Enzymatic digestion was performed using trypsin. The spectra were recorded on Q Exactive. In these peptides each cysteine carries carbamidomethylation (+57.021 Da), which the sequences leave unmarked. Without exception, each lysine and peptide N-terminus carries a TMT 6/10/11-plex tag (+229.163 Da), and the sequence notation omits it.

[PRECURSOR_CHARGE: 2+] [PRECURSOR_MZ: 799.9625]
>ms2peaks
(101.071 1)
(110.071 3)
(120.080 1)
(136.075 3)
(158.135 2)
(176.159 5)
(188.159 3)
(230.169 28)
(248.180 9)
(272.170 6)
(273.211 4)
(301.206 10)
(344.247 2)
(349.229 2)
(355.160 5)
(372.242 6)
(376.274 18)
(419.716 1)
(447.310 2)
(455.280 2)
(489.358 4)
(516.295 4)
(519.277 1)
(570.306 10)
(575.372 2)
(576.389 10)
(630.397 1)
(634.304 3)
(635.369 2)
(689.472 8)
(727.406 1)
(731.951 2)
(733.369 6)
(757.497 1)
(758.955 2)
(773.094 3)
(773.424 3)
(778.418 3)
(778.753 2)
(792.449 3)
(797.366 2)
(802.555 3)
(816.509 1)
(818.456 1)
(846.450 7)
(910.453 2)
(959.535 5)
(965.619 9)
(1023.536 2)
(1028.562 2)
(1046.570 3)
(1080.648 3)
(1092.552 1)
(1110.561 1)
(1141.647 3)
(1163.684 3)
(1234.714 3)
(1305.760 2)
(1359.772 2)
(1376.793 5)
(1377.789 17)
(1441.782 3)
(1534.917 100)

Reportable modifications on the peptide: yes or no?
Yes, it has oxidation on M3.

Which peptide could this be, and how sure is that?
AAM[+15.9949]DYILSIK
Probability: 99%
Alternatives: n/a

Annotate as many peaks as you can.
376.274 -> y1, 489.358 -> y2, 576.389 -> y3, 689.472 -> y4, 802.555 -> y5, 965.619 -> y6, 1080.648 -> y7, 301.206 -> b1, 372.242 -> b2, 519.277 -> b3, 634.304 -> b4, 797.366 -> b5, 910.453 -> b6, 1023.536 -> b7, 1110.561 -> b8, 1163.684 -> y8-64, 1234.714 -> y9-64, 455.280 -> b3-64, 570.306 -> b4-64, 733.369 -> b5-64, 846.450 -> b6-64, 959.535 -> b7-64, 1046.570 -> b8-64, 1092.552 -> b8-18, 273.211 -> a1, 344.247 -> a2, 136.075 -> Imm-Y, 230.169 -> whole tag

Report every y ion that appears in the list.
y1, y2, y3, y4, y5, y6 and y7.

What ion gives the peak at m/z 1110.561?
m/z 1110.561 is assigned as b8, that is, the first 8 residues (AAMDYILS), charge 1+.

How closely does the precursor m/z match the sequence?
Expected m/z 799.9650; deviation -3.2 ppm.

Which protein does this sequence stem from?
TCTP domain-containing protein (NEMVEDRAFT_v1g132059, A7SUA9), residues 80 to 89.